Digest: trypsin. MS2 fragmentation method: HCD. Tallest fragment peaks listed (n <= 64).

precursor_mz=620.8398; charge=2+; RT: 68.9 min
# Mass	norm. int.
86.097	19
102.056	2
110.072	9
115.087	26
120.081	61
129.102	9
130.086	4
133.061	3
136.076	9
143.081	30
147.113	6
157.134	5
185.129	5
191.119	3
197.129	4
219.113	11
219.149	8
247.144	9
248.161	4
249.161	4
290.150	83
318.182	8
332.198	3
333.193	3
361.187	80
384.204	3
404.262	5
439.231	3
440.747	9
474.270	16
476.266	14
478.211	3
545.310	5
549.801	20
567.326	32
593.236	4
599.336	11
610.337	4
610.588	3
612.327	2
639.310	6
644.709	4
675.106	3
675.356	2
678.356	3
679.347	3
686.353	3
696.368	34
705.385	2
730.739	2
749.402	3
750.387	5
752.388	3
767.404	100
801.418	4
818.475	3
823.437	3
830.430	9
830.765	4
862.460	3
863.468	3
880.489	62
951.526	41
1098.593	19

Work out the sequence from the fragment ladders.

Precursor (2+) at m/z 620.8398: neutral mass 1239.665 Da.

y ladder (C-terminus first), start = water + proton (19.018):
y1 147.113: +128.095 = K
y2 248.161: +101.048 = T
y3 404.262: +156.101 = R
y4 567.326: +163.064 = Y
y5 696.368: +129.042 = E
y6 767.404: +71.036 = A
y7 880.489: +113.085 = L/I
y8 951.526: +71.037 = A
y9 1098.593: +147.067 = F
Spacing between the final y ion and MH+: 142.08 = perhaps A + A

b series read N-terminus first; origin at a proton (1.007):
b(n) 143.081: +142.074 = perhaps A + A
b(n) 290.150: +147.069 = F
b(n) 361.187: +71.037 = A
b(n) 474.270: +113.083 = L/I
b(n) 545.310: +71.040 = A

From these steps alone: (142.074 Da)FALAEYRTK. L = Leu or Ile.

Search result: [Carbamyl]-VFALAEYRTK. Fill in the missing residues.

The gap of 142.074 is [Carbamyl]-V, calculated 142.074.
The peptide's calculated mass is 1239.661 Da.

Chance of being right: 99%
Ions assigned:
86.097	immonium L/I
102.056	immonium E
115.087	a1
120.081	immonium F
129.102	y1-H2O
130.086	y1-NH3
136.076	immonium Y
143.081	b1
147.113	y1
157.134	int AL-CO
185.129	int AL
191.119	int FA-CO
219.113	int FA
248.161	y2
290.150	b2
332.198	int FAL
333.193	a3
361.187	b3
384.204	y6^2
404.262	y3
440.747	y7^2
474.270	b4
476.266	y8^2
545.310	b5
549.801	y9^2
567.326	y4
612.327	precursor-NH3^2
678.356	y5-H2O
679.347	y5-NH3
696.368	y5
767.404	y6
863.468	y7-NH3
880.489	y7
951.526	y8
1098.593	y9